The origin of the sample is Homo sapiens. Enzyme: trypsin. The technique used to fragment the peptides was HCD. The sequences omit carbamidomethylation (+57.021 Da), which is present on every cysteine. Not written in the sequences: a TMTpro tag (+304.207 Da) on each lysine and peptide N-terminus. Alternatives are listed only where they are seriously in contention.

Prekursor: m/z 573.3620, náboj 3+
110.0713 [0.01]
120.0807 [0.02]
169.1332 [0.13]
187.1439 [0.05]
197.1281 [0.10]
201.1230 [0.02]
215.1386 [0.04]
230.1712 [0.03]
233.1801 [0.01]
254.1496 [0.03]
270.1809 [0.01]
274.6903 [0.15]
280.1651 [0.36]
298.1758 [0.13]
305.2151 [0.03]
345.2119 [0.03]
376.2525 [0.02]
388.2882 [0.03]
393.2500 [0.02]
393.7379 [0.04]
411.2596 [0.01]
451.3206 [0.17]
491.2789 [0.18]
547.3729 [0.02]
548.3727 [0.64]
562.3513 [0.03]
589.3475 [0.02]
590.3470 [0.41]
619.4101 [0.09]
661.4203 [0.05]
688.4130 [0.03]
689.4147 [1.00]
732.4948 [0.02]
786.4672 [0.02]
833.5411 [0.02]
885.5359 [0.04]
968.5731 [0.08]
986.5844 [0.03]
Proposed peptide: ADVVPVTLAPK [secure]
Precursor error: +0.4 ppm
Explained intensity: 93%
Backbone bonds with an ion: 10 of 10
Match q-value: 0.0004
Protein: Claspin (CLSPN, Q9HAW4)
Residues: 570-580
Residues the ladder does not order: none
Peak identities:
- VP-CO internal, 169.1332
- TL-CO internal, 187.1439
- VP internal, 197.1281
- VT internal, 201.1230
- TL internal, 215.1386
- y(2)++, 274.6903
- PVT-H2O internal, 280.1651
- PVT internal, 298.1758
- tag ion, 305.2151
- b(1)+, 376.2525
- PVTL internal, 411.2596
- y(1)+, 451.3206
- b(2)+, 491.2789
- y(2)+, 548.3727
- a(3)+, 562.3513
- b(3)+, 590.3470
- y(3)+, 619.4101
- a(4)+, 661.4203
- b(4)+, 689.4147
- y(4)+, 732.4948
- b(5)+, 786.4672
- y(5)+, 833.5411
- b(6)+, 885.5359
- b(7)-H2O+, 968.5731
- b(7)+, 986.5844